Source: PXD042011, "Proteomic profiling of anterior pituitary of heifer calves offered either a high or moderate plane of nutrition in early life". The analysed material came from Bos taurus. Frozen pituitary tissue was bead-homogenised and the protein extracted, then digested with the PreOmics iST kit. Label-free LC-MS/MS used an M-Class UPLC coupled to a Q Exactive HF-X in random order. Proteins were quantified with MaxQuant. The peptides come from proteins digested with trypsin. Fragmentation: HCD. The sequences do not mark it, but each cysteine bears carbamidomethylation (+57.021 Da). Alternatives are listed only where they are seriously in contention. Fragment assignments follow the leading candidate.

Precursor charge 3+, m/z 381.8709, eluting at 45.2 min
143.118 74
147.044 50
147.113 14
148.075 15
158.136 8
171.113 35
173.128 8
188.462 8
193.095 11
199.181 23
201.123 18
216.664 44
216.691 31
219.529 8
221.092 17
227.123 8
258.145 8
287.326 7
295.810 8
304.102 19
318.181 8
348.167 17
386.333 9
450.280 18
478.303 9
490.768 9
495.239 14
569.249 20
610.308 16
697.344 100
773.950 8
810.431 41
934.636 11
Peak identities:
y1 +K 147.113
y3 +FR 450.280
y4 +C 610.308
y5 +S 697.344
y6 +L 810.431
y8^2 +GL 490.768
b2 +YG 221.092
a2 193.095
Shortlist:
- YGLLSCFRK - 99%
Mods: only the fixed ones; Monoisotopic mass: 1142.5907 Da; Mass error: +0.2 ppm; Bond coverage: 7 of 8; Specificity: one end was not made by the enzyme; Residues the ladder does not order: F7-R8